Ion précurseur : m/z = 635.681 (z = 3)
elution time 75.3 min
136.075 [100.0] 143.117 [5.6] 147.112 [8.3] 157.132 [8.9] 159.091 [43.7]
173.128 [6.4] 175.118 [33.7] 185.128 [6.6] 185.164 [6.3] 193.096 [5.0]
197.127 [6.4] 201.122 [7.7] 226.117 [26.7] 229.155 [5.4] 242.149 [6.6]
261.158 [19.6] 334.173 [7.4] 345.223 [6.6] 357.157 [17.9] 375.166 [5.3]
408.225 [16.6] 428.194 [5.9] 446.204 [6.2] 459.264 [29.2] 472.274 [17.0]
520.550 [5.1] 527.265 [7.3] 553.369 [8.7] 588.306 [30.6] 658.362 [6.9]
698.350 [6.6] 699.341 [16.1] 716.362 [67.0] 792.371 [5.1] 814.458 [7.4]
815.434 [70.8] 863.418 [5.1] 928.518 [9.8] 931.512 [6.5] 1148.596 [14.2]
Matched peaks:
- imm(Y), 136.08
- LA-CO internal, 157.13
- y1, 175.12
- LA internal, 185.13
- b2-H2O, 226.12
- GYL internal, 334.17
- y3, 345.22
- b3-H2O, 357.16
- b3, 375.17
- y7++, 408.23
- y4, 459.26
- y5, 588.31
- b6, 658.36
- y6-H2O, 698.35
- y6-NH3, 699.34
- y6, 716.36
- b8, 814.46
- y7, 815.43
- y8, 928.52
- y10, 1148.60
Potential peptides: {"[+43.0058]-ISMLAVVGYLVQENGIR": "favoured"}
Neutral mass: 1904.021 Da

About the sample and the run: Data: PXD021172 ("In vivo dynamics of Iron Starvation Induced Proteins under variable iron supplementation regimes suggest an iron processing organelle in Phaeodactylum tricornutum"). The sample was sourced from Phaeodactylum tricornutum. Recorded for this sample: material: cells. Proteolysis was carried out with trypsin. Instrument of acquisition: Q Exactive Plus.